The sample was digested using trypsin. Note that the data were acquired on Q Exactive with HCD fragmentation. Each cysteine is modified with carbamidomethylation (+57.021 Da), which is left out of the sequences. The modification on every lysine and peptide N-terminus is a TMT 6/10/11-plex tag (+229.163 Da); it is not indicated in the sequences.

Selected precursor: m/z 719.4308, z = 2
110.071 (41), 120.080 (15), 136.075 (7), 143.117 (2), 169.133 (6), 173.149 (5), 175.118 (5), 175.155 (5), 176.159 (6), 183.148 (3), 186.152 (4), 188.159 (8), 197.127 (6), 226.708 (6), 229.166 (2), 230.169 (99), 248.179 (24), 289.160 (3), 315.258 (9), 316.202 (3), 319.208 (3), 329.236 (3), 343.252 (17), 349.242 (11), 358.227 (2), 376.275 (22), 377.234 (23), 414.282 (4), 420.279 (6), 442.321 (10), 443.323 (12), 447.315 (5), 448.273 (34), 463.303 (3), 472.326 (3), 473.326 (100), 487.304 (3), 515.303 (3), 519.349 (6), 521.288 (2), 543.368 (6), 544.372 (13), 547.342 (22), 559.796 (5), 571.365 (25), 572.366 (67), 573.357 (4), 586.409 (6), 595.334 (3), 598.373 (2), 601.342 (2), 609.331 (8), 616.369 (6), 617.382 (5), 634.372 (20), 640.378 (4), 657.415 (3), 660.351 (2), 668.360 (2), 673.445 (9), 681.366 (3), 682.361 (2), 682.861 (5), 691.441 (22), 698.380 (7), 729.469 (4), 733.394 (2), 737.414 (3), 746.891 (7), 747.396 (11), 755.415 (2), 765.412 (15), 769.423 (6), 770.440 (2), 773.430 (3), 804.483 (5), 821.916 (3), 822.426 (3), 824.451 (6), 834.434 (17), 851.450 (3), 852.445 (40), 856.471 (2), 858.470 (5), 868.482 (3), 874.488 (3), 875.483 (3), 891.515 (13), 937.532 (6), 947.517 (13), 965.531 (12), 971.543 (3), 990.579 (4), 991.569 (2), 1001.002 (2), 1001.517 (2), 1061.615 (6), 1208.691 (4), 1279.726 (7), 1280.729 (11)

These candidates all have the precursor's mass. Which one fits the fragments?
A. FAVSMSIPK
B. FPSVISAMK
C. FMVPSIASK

Option A: FAVSMSIPK. Matches among the b and y ions: 15 for A, 3 for B and 4 for C.

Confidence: high
Assignments: 120.080 [Imm-F], 230.169 [whole tag], 349.242 [a1], 376.275 [y1], 377.234 [b1], 420.279 [a2], 448.273 [b2], 473.326 [y2], 519.349 [a3], 547.342 [b3], 586.409 [y3], 616.369 [b4-H2O], 617.382 [b4-H2O iso1], 634.372 [b4], 673.445 [y4], 737.414 [a5], 747.396 [b5-H2O], 765.412 [b5], 804.483 [y5], 824.451 [a6], 834.434 [b6-H2O], 852.445 [b6], 874.488 [y6-NH3], 875.483 [y6-NH3 iso1], 891.515 [y6], 937.532 [a7], 947.517 [b7-H2O], 965.531 [b7], 990.579 [y7], 991.569 [y7 iso1], 1061.615 [y8]